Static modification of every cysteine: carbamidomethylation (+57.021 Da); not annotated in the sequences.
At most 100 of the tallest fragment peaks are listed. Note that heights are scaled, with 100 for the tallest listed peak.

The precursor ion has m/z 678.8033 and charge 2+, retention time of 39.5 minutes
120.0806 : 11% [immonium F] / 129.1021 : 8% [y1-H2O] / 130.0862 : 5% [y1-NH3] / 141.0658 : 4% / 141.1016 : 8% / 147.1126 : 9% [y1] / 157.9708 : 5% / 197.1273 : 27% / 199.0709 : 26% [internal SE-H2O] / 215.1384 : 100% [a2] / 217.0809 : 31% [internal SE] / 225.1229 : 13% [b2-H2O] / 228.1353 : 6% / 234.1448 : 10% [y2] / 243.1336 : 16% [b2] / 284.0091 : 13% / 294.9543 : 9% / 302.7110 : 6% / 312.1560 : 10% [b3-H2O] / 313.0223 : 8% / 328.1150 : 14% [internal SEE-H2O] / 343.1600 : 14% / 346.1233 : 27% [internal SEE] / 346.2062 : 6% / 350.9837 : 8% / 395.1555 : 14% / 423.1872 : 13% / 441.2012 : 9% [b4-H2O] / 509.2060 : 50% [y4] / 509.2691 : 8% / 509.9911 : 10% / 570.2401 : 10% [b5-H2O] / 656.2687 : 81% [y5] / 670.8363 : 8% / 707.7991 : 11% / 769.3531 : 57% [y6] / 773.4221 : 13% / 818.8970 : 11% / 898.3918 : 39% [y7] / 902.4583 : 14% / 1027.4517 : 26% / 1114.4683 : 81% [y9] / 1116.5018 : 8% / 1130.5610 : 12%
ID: ELSEELFN[Deamidated]CSK [0.99]
Calculated mass: 1355.5915 Da
Precursor mass error: +0.4 ppm
From protein: Uridine phosphorylase 2 (UPP2, O95045)
Location: 191-201
Measured neutral mass: 1355.592 Da
Residues the ladder does not order: E1-L2, S3-E4, N8-C9

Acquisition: Derived from Homo sapiens. Digest: trypsin. Which fragmentation method? HCD.